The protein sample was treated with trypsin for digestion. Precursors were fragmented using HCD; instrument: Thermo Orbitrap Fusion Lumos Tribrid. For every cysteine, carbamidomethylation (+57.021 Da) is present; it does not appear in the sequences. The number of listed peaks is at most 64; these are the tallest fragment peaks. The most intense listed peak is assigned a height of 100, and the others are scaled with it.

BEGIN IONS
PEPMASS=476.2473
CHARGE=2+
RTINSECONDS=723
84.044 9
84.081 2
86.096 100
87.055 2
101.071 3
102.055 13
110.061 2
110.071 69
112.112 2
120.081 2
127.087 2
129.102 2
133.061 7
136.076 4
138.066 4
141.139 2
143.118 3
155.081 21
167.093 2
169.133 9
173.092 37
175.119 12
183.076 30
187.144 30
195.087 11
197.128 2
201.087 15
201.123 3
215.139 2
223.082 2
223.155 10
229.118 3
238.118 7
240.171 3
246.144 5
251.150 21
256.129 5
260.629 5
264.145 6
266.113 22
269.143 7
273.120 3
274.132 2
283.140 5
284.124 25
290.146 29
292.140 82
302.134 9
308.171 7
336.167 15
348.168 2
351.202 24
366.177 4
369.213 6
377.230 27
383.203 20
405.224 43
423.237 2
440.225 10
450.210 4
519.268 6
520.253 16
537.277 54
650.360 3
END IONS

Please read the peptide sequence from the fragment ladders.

The neutral mass calculated from the precursor m/z 476.2473 and charge 2+ is 950.480 Da.

Reading the y ions from the C-terminus, with water plus a proton (19.018) as the start:
y1 133.061: +114.043 = N
y2 246.144: +113.083 = L/I
y3 383.203: +137.059 = H
y4 440.225: +57.022 = G
y5 537.277: +97.052 = P
y6 650.360: +113.083 = L/I
What remains between the final y ion and the whole peptide (MH+)? 301.13 = unidentified residues

Beginning at a proton (1.007), read the b ions from the N-terminus:
b2 201.087: +200.080 = tentatively A + E, order unknown
b3 302.134: +101.047 = T

The steps fix [200.080]TLPGHLN, where a mass stands for residues that they leave open. Mass does not tell L from I, so L stands for either.

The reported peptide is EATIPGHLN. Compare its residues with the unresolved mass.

Gap 200.080 -> EA (200.080)
Total: 950.482 Da calculated, 950.480 Da from the precursor.

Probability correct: 0.99
Annotated peaks: 86.10 -> imm. L/I; 292.14 -> int. PGH; 110.07 -> imm. H; 537.28 -> y5; 405.22 -> int. IPGH; 173.09 -> a2; 187.14 -> int. TI-CO; 183.08 -> b2-H2O; 284.12 -> b3-H2O; 155.08 -> int. PG; 251.15 -> int. HL; 383.20 -> y3; 520.25 -> y5-NH3; 201.09 -> b2; 102.06 -> a1; 195.09 -> int. GH; 223.16 -> int. HL-CO; 440.23 -> y4; 302.13 -> b3; 84.04 -> imm. E-H2O; 308.17 -> int. GHL; 269.14 -> y5++; 133.06 -> y1; 369.21 -> int. TIPG; 246.14 -> y2; 260.63 -> y5-NH3++; 366.18 -> y3-NH3; 650.36 -> y6; 229.12 -> y2-NH3; 197.13 -> int. TI-H2O; 167.09 -> int. GH-CO; 215.14 -> int. TI; 127.09 -> int. PG-CO; 87.06 -> imm. N